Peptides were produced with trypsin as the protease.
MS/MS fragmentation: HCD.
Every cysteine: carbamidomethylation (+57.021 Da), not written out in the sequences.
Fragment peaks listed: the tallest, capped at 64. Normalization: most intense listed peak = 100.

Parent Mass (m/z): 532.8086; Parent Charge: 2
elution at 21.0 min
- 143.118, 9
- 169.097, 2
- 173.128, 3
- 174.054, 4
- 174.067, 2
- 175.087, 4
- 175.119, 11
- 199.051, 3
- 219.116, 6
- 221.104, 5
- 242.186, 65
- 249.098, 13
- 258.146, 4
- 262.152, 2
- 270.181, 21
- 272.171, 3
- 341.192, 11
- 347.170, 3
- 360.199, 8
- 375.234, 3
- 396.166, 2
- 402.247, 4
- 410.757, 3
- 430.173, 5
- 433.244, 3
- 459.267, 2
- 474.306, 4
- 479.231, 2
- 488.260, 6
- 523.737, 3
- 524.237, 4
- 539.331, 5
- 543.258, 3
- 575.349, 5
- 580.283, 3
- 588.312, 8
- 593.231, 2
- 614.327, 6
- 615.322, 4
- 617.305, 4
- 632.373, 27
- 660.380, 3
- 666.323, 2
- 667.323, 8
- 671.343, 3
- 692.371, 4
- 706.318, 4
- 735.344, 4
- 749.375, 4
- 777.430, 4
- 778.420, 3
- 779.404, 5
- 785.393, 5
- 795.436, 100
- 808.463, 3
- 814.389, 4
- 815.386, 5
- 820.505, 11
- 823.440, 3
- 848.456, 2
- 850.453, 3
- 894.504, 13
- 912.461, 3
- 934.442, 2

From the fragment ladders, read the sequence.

Since the precursor at m/z 532.8086 has charge 2+, its neutral mass is 1063.603 Da.

y ladder from the C-terminus, baseline water + proton = 19.018:
y1 175.119: +156.101 = R
y2 262.152: +87.033 = S
y3 375.234: +113.082 = L/I
y4 474.306: +99.072 = V
y5 575.349: +101.043 = T
y6 632.373: +57.024 = G
y7 795.436: +163.063 = Y
y8 894.504: +99.068 = V
Last y -> MH+ (whole peptide): 170.11 = a gap, perhaps A + V, or G + L/I

b series, reading in from the N-terminus, initial value a proton (1.007):
b2 270.181: +269.174 = a gap, perhaps L/I + R
b3 433.244: +163.063 = Y

These steps get as far as {170.11}VYGTVLSR, leaving the gaps open. Any L could be I.

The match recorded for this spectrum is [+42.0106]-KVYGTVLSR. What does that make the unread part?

170.11 Da is [+42.0106]-K, whose residues add up to 170.106.
The peptide's calculated mass is 1063.603 Da.

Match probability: 0.95
Not ruled out: K[+42.0106]VYGTVLSR (0.05)
Ion assignments for the leading candidate:
143.118  a_1
175.119  y_1
242.186  a_2
258.146  internal-GTV
262.152  y_2
270.181  b_2
375.234  y_3
433.244  b_3
474.306  y_4
575.349  y_5
632.373  y_6
777.430  y_7-18
795.436  y_7
894.504  y_8